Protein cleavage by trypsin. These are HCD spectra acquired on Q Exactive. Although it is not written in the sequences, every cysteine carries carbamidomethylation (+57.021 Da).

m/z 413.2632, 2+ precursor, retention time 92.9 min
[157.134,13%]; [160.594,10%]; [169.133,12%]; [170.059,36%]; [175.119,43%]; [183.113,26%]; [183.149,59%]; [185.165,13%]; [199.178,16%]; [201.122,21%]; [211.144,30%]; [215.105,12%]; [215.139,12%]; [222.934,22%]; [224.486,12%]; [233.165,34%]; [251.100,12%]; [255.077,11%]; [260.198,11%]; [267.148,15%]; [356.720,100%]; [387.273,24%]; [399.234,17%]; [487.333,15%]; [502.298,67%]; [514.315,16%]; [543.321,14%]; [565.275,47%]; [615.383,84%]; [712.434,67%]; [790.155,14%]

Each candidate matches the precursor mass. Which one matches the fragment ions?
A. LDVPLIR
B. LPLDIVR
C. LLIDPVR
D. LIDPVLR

B - LPLDIVR. Matches (b and y ions) = 3 for A, 7 for B, 3 for C and 4 for D.

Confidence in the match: firm
Peak identities: 175.119 [y1], 387.273 [y3], 502.298 [y4], 615.383 [y5], 712.434 [y6], 356.720 [y6(2+)], 211.144 [b2], 183.149 [a2]